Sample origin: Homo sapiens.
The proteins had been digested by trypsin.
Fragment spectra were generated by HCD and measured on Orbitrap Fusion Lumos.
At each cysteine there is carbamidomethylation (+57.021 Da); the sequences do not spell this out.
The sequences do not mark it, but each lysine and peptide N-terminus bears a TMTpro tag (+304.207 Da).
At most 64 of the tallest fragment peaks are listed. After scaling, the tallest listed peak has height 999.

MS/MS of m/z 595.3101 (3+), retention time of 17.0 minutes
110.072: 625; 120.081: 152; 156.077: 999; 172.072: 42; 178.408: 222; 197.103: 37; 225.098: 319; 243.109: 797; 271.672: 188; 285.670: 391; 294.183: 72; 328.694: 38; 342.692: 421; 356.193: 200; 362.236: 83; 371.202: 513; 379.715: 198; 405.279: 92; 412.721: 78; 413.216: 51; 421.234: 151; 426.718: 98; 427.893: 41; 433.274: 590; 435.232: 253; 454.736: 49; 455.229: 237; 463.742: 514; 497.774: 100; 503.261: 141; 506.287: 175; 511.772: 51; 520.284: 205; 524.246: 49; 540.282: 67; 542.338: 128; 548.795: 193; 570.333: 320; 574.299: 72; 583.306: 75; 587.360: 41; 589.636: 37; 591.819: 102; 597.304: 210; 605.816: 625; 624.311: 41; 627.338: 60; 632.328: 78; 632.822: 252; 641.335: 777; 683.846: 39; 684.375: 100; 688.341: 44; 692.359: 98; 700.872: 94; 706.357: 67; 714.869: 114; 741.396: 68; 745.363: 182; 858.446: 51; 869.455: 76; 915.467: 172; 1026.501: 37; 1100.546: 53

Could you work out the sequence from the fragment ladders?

The precursor at m/z 595.3101 with charge 3+ has a neutral mass of 1782.908 Da.

y series, reading in from the C-terminus, initial value water plus a proton (19.018):
y1 156.077: +137.059 = H
y2 243.109: +87.032 = S
y3 356.193: +113.084 = L/I
y4 503.261: +147.068 = F
y5 574.299: +71.038 = A
y6 688.341: +114.042 = N
y7 745.363: +57.022 = G
y8 858.446: +113.083 = L/I
y9 915.467: +57.021 = G
y11 1100.546: +185.079 = a mass that would fit A + N, or G + Q
The gap from the last y ion to the whole peptide (MH+) is 683.37, which corresponds to residues left unassigned

b-ion series, N-terminus onward, starting at 1.007 (a proton):
b1 362.236: +361.229 = G with the terminal +304.21
b2 433.274: +71.038 = A
b3 570.333: +137.059 = H
b4 684.375: +114.042 = N
b5 741.396: +57.021 = G
b6 869.455: +128.059 = Q

The matched peptide reads GAHNGQGLGNAFLSH and has a calculated mass of 1782.909 Da. The steps do not tell L from I, so the letters chosen there are not shown by the ladders.

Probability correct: 99%
Annotation:
- y1, 156.077
- y2, 243.109
- y3, 356.193
- y4, 503.261
- y5, 574.299
- y6, 688.341
- y7, 745.363
- y8, 858.446
- y9, 915.467
- y11, 1100.546
- b1, 362.236
- b2, 433.274
- b3, 570.333
- b3^2+, 285.670
- b4, 684.375
- b4^2+, 342.692
- b5, 741.396
- b5^2+, 371.202
- b6, 869.455
- b6^2+, 435.232
- b7^2+, 463.742
- b8^2+, 520.284
- b9^2+, 548.795
- b10^2+, 605.816
- b11^2+, 641.335
- b12^2+, 714.869
- y2-H2O, 225.098
- y10-NH3, 1026.501
- b6-NH3^2+, 426.718
- b7-H2O^2+, 454.736
- b7-NH3^2+, 455.229
- b8-NH3^2+, 511.772
- b9-NH3^2+, 540.282
- b10-NH3^2+, 597.304
- b11-H2O^2+, 632.328
- b11-NH3^2+, 632.822
- b12-NH3^2+, 706.357
- a2, 405.279
- a3, 542.338
- prec-NH3^3+, 589.636
- int(NG), 172.072
- Imm-H, 110.072
- Imm-F, 120.081